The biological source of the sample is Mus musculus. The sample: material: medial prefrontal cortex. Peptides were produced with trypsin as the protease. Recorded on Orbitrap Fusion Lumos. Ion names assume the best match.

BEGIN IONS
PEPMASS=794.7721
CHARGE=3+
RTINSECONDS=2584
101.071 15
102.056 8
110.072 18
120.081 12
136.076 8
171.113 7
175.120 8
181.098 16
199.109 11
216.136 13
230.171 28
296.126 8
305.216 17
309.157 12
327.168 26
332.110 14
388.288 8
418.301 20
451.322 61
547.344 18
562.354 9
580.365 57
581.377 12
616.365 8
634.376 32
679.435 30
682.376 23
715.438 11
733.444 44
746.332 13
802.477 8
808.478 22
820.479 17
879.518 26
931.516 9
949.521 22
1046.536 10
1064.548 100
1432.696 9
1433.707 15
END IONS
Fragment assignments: 451.322 y1; 580.365 y2; 679.435 y3; 808.478 y4; 879.518 y5; 418.301 b1; 547.344 b2; 634.376 b3; 733.444 b4; 820.479 b5; 949.521 b6; 1064.548 b7; 562.354 y2-H2O; 616.365 b3-H2O; 715.438 b4-H2O; 931.516 b6-H2O; 1046.536 b7-H2O; 171.113 int(PT-CO); 181.098 int(PT-H2O); 199.109 int(PT); 309.157 int(PTQ-H2O); 327.168 int(PTQ); 332.110 int(SED); 101.071 immonium Q; 102.056 immonium E; 305.216 cleaved tag
Proposed peptide: (tmtpro)-LESVSEDPTQLAEVEK(tmtpro) (confident)
PTMs: a TMTpro tag on the N-terminus and a TMTpro tag on K16 | Molecular formula: C91[13C]14H174N20[15N]4O37 | Calculated mass: 2381.2823 Da | Precursor mass error: +5.1 ppm | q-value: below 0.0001 | Taxon: Mus musculus | Observed mass: 2381.294 Da